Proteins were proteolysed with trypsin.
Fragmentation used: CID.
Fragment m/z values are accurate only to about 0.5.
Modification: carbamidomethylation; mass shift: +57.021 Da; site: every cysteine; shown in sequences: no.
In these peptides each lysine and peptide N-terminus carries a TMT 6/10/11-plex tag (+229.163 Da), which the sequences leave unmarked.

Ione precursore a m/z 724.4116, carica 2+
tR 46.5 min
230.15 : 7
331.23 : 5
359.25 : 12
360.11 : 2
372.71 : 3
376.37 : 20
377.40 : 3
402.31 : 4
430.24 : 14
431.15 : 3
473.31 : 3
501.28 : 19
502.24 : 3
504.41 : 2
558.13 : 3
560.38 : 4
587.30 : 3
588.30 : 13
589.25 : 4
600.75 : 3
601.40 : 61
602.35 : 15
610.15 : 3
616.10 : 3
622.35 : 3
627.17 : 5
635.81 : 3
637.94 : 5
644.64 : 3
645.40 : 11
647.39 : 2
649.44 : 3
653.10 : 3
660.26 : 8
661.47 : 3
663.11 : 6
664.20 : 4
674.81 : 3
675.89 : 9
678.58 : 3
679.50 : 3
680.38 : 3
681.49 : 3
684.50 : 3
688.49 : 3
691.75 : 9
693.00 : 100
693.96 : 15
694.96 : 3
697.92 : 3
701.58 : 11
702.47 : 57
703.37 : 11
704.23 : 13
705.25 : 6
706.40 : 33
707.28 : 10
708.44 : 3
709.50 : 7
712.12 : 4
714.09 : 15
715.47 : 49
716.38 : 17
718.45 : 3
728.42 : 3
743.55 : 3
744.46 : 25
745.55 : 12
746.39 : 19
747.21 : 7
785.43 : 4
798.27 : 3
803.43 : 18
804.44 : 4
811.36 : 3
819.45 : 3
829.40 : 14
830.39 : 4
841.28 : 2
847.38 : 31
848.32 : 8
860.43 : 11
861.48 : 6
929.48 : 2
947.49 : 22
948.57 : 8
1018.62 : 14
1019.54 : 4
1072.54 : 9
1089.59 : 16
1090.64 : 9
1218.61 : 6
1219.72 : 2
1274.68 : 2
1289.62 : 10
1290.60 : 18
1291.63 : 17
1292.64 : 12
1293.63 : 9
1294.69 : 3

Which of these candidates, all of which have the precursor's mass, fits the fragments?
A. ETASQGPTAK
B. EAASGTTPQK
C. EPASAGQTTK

B fits best.

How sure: very high
Annotation:
y1: 376.37
y2: 504.41
y3: 601.40
y4: 702.47
y5: 803.43
y6: 860.43
y7: 947.49
y8: 1018.62
y9: 1089.59
b1: 359.25
b2: 430.24
b3: 501.28
b4: 588.30
b5: 645.40
b6: 746.39
b7: 847.38
b9: 1072.54
y4-H2O: 684.50
y5-H2O: 785.43
y7-H2O: 929.48
b6-H2O: 728.42
b7-H2O: 829.40
a1: 331.23
a3: 473.31
a4: 560.38
a7: 819.45
precursor-H2O++: 715.47
b1 13C: 360.11
y1 13C: 377.40
b2 13C: 431.15
b3 13C: 502.24
b4 13C: 589.25
y3 13C: 602.35
y4 13C: 703.37
b6 13C: 747.21
y5 13C: 804.44
b7-H2O 13C: 830.39
b7 13C: 848.32
y6 13C: 861.48
y7 13C: 948.57
y8 13C: 1019.54
y9 13C: 1090.64